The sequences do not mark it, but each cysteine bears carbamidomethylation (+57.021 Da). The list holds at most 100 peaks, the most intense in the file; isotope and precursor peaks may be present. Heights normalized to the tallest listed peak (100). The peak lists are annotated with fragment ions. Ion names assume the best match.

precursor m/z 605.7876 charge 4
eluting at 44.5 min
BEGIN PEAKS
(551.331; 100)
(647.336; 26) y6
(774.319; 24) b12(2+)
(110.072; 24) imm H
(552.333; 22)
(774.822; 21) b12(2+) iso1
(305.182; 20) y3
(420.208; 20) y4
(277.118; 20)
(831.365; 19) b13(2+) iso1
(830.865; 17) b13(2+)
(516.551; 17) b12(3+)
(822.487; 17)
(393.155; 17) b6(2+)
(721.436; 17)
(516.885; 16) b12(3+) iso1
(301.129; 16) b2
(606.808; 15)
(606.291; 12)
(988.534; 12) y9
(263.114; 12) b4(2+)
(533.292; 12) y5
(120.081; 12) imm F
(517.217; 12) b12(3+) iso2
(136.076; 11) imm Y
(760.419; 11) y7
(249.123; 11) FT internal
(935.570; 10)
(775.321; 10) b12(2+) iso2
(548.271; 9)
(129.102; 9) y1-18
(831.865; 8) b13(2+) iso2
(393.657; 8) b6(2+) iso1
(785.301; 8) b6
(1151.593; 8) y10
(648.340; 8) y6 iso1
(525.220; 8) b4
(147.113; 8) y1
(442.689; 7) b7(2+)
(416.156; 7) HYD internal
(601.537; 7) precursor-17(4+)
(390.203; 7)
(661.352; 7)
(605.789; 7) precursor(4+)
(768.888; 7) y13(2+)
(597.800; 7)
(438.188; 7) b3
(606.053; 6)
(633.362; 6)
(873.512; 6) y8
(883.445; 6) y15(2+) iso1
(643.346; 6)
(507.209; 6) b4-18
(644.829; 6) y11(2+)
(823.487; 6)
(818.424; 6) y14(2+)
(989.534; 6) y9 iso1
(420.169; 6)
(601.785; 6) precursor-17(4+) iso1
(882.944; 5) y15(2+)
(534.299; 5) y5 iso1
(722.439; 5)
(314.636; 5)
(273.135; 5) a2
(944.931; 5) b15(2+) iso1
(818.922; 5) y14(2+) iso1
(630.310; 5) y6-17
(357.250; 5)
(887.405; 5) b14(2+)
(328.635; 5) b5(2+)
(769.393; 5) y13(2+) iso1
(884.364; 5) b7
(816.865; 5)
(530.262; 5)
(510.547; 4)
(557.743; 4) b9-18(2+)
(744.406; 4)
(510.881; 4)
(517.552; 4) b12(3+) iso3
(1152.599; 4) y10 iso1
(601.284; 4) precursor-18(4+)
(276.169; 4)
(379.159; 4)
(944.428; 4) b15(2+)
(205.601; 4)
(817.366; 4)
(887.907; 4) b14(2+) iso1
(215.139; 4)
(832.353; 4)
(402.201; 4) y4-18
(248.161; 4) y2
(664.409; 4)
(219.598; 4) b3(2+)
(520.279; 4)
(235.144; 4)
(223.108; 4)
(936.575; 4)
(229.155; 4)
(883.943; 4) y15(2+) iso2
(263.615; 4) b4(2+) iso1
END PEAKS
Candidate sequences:
1) HYHSMEVFTHYDLLNLN[Deamidated]GTK	0.99
PTMs: deamidation on N17
Theoretical neutral mass: 2419.1267 Da
Precursor mass error: -2.2 ppm
Cleavages seen: 17 of 19
Protein's organism: Homo sapiens
Order not shown by the fragments: H1-Y2, F8-T9

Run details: Species: Homo sapiens. The proteins underwent trypsin digestion. MS/MS fragmentation: HCD.